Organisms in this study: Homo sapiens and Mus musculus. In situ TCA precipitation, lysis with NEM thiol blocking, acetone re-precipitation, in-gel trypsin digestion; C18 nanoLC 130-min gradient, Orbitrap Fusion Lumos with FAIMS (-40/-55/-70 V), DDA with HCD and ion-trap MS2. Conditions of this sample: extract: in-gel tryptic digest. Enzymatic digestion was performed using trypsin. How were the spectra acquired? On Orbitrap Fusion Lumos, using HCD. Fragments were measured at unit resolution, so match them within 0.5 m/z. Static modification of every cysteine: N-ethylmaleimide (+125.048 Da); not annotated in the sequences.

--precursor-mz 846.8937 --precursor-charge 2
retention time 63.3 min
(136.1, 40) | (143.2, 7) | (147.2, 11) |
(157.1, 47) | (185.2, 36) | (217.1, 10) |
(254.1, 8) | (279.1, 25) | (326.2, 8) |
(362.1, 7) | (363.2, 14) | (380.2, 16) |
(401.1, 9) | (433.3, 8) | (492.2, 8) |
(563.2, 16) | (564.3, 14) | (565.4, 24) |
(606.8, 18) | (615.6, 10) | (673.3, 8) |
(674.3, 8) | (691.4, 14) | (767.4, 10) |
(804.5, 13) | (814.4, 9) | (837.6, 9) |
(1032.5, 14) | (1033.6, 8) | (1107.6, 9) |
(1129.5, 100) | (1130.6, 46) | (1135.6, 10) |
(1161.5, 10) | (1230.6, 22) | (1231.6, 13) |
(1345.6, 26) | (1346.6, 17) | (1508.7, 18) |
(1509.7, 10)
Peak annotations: 136.1 -> imm Y | 147.2 -> y1 | 157.1 -> a2 | 185.2 -> b2 | 363.2 -> y3 | 492.2 -> y4 | 563.2 -> y5 | 564.3 -> b5 | 565.4 -> y9++ | 606.8 -> y10-H2O++ | 673.3 -> y11++ or y6-H2O | 691.4 -> y6 | 804.5 -> y7 | 1032.5 -> y8 | 1033.6 -> y8 13C | 1129.5 -> y9 | 1230.6 -> y10 | 1231.6 -> y10 13C | 1345.6 -> y11 | 1346.6 -> y11 13C | 1508.7 -> y12 | 1509.7 -> y12 13C
Hits:
- AIYDTPCIQAESEK 99%
Error: +0.9 ppm
Matched intensity: 69%
Bond coverage: 11 of 13
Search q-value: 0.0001
Protein's organism: Homo sapiens
Residues the ladder does not order: A1-I2, S12-E13